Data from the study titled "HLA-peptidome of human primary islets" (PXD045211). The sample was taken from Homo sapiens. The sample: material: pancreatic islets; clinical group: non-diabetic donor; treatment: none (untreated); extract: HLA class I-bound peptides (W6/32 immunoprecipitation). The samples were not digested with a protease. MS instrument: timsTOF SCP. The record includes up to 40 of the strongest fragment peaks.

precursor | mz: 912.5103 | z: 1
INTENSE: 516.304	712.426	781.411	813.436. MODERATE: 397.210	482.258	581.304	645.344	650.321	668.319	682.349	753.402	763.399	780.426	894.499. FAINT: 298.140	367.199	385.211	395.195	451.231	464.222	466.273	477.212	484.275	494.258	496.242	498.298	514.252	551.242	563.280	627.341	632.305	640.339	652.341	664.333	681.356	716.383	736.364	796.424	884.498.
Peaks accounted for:
mz,ion
516.30,y5
645.34,y6
716.38,y7
813.44,y8
397.21,b4
494.26,b5
581.30,b6
668.32,b7
781.41,b8
498.30,y5-H2O
627.34,y6-H2O
563.28,b6-H2O
650.32,b7-H2O
763.40,b8-H2O
466.27,a5
640.34,a7
894.50,parent-H2O
298.14,internal PAE
385.21,internal PSSL
395.20,internal PAEP
Proposed sequence: VPAEPSSLL, 0.99
Modified residues: none
Precursor mass error: +7.3 ppm
Bonds covered: 8 of 8
From protein: DISP complex protein LRCH3 (LRCH3, Q96II8)
Position in protein: 444-452
Precursor neutral mass: 911.503 Da
Residues whose order the peaks leave open: none